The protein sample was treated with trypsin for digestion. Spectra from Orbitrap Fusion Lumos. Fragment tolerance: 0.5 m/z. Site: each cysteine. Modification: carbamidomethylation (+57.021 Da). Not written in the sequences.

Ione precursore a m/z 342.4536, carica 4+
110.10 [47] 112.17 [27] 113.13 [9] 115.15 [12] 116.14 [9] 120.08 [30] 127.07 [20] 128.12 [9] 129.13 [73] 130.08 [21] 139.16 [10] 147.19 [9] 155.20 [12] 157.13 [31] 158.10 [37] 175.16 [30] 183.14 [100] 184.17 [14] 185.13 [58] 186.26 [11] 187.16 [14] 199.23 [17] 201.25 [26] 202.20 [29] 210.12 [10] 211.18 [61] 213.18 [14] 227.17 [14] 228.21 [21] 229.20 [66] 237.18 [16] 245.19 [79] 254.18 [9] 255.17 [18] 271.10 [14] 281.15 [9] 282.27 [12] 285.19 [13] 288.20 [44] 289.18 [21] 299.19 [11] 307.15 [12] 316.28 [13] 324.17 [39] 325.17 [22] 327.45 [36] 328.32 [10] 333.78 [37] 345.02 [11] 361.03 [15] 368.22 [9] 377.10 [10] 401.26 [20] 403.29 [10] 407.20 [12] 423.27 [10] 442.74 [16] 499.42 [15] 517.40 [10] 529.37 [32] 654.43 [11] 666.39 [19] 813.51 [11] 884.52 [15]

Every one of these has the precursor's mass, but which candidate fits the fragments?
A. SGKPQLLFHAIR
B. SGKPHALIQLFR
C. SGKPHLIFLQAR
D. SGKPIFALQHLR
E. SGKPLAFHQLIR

Choice E (SGKPLAFHQLIR).

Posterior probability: 99%
Peak assignments:
* 110.10 = imm(H)
* 120.08 = imm(F)
* 127.07 = b2-H2O
* 157.13 = y1-H2O
* 175.16 = y1
* 201.25 = y3²⁺
* 245.19 = a3
* 255.17 = b3-H2O
* 288.20 = y2
* 401.26 = y3
* 407.20 = y6²⁺
* 442.74 = y7²⁺
* 499.42 = y8²⁺
* 529.37 = y4
* 666.39 = y5
* 813.51 = y6
* 884.52 = y7